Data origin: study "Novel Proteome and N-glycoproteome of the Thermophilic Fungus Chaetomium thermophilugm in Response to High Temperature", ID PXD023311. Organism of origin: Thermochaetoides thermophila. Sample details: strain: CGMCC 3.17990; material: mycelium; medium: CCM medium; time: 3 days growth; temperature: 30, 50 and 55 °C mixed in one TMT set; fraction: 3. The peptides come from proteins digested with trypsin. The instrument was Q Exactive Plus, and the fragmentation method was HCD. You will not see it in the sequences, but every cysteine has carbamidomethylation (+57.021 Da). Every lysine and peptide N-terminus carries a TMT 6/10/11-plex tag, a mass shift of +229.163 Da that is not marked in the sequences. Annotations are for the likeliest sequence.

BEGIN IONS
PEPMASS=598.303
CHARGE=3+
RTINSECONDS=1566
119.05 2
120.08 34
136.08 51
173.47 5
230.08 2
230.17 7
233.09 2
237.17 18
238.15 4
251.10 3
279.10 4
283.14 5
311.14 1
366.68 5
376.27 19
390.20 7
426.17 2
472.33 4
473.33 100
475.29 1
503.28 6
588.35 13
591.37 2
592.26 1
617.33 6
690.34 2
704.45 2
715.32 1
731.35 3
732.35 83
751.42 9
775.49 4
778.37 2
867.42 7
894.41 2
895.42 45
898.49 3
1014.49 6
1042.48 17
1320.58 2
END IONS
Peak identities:
* 120.08 = Imm-F
* 136.08 = Imm-Y
* 230.08 = ND internal
* 230.17 = cleaved tag
* 237.17 = y(2)(2+)
* 251.10 = DY-CO internal
* 279.10 = DY internal
* 283.14 = YF-CO internal
* 311.14 = YF internal
* 376.27 = y(1)
* 390.20 = b(1)
* 426.17 = DYF internal
* 473.33 = y(2)
* 475.29 = a(2)
* 503.28 = b(2)
* 588.35 = y(3)
* 617.33 = b(3)
* 715.32 = b(4)-NH3
* 732.35 = b(4)
* 751.42 = y(4)
* 867.42 = a(5)
* 895.42 = b(5)
* 898.49 = y(5)
* 1014.49 = a(6)
* 1042.48 = b(6)
* 1320.58 = b(8)
What it could be:
#1 CINDYFYDPK	firm
Elemental formula: C77[13C]8H123N15[15N]2O23S; Share of listed intensity explained: 92%; Bonds covered: 9 of 9; From protein: Uncharacterized protein (CTHT_0053570, G0SDZ7); Residues: 95-104; Protein's organism: Chaetomium thermophilum
Likely also present: TIFLAPAASVASSDGR, 3+, precursor 598.00. Ions: b(3) 591.37, y(6) 592.26, b(4) 704.45, b(5) 775.49, y(8) 778.37